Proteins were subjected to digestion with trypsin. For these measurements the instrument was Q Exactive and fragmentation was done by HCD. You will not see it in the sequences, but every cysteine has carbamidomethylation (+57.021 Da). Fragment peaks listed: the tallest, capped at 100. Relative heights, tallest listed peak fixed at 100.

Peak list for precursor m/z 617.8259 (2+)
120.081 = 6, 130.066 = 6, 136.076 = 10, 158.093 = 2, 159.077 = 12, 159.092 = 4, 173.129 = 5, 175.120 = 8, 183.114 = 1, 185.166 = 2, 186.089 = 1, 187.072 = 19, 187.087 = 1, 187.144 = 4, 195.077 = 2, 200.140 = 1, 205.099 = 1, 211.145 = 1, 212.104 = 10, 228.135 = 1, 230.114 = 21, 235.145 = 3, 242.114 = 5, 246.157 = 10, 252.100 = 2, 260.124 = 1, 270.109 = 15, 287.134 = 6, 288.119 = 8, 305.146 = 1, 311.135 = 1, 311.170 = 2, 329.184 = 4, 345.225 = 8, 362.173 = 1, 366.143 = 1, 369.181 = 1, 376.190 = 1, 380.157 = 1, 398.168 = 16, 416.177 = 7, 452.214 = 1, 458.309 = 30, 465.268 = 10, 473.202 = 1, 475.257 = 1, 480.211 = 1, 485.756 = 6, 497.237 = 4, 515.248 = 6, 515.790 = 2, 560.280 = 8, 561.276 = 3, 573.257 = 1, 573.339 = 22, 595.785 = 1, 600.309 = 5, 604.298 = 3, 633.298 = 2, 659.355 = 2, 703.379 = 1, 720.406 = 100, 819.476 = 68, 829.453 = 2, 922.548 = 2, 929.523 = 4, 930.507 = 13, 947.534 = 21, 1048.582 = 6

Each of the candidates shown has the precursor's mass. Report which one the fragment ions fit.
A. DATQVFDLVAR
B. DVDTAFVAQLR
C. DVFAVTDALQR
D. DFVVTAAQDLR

A fits best. For the b and y ions, the match counts are 13 for A, 1 for B, 3 for C and 2 for D.

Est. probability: 99%
Annotated peaks: imm F 120.081, y1-NH3 158.093, a2 159.077, y1 175.120, b2 187.072, int QV-CO 200.140, int TQ-H2O 212.104, int QV 228.135, int TQ 230.114, y2 246.157, a3 260.124, b3-H2O 270.109, b3 288.119, int TQV-H2O 311.170, int TQV 329.184, y3 345.225, int VFD 362.173, int FDL 376.190, b4-H2O 398.168, b4 416.177, y4 458.309, y8-H2O(2+) 465.268, int VFDL 475.257, b5-H2O 497.237, b5 515.248, y9-H2O(2+) 515.790, y5 573.339, y6-NH3 703.379, y6 720.406, y7 819.476, y8-H2O 929.523, y8-NH3 930.507, y8 947.534, y9 1048.582